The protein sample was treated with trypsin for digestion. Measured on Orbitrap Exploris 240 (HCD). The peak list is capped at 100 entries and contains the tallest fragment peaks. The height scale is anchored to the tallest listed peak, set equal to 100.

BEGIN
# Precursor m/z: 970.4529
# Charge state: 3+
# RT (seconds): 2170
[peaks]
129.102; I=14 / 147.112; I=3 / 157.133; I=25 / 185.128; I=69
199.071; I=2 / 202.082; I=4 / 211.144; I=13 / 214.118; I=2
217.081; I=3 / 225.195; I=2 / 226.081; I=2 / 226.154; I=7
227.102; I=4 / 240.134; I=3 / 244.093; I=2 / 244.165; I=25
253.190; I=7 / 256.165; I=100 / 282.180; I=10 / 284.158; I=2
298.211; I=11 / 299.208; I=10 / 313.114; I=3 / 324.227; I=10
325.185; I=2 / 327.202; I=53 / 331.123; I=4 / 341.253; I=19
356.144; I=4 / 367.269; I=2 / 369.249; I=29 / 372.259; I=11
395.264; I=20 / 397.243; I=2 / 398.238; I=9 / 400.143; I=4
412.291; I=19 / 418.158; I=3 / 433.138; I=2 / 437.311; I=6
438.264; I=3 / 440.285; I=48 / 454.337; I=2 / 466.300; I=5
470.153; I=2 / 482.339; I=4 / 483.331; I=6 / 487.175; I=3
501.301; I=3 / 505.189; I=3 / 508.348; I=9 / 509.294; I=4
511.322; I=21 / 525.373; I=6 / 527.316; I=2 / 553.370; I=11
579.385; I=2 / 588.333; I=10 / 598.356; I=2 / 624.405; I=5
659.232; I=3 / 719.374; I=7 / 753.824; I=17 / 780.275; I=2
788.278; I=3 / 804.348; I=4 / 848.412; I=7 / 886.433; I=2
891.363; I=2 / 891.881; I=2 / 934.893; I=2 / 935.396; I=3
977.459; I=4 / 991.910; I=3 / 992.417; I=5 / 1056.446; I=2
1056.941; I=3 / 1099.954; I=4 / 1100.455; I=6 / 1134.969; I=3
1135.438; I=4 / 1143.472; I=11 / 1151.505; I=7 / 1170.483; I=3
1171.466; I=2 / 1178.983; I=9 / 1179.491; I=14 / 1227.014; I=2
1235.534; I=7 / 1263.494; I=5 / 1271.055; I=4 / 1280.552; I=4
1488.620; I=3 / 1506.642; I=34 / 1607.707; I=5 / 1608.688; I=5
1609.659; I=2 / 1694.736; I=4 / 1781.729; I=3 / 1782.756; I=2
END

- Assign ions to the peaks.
  - 147.112: y1 +K
- 244.165: y2 +P
- 372.259: y3 +K
- 501.301: y4 +E
- 588.333: y5 +S
- 719.374: y6 +M
- 848.412: y7 +E
- 977.459: y8 +E
- 1151.505: y9 +C[Propionamide]
- 1280.552: y10 +E
- 1506.642: y12 +PE
- 753.824: y12^2
- 804.348: y13^2 +T
- 934.893: y16^2 +SSS
- 991.910: y17^2 +N
- 1056.446: y18^2 +E
- 1099.954: y19^2 +S
- 1143.472: y20^2 +S
- 1178.983: y21^2 +A
- 1235.534: y22^2 +L
- 1271.055: y23^2 +A
- 185.128: b2 +LA
- 256.165: b3 +A
- 369.249: b4 +L
- 440.285: b5 +A
- 553.370: b6 +L
- 624.405: b7 +A
- 129.102: y1-H2O
- 226.154: y2-H2O
- 1488.620: y12-H2O
- 1170.483: y21-NH3^2
- 1227.014: y22-NH3^2
- 157.133: a2
- 341.253: a4
- 412.291: a5
- 525.373: a6
- 199.071: int SE-H2O
- 202.082: int NS
- 217.081: int SE
- 226.081: int EN-H2O
- 227.102: int PE
- 244.093: int EN
- 298.211: int LAL
- 313.114: int SEN-H2O
- 327.202: int AALA
- 331.123: int SEN
- 356.144: int PEE
- 418.158: int SSEN
- 433.138: int EEC[Propionamide]
- 659.232: int PEEC[Propionamide]E
- 788.278: int PEEC[Propionamide]EE
- 935.396: y16^2 M+1
- 992.417: y17^2 M+1
- 1056.941: y18^2 M+1
- 1100.455: y19^2 M+1
- 1179.491: y21^2 M+1

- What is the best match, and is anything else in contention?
    LAALALASSENSSSTPEEC[Propionamide]EEMSEKPK [0.90]

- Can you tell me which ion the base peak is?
  Peak at m/z 256.165, assigned b3: the first 3 residues (LAA), charge 1+.

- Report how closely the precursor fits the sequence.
  Calculated m/z: 970.4512; error: +1.7 ppm.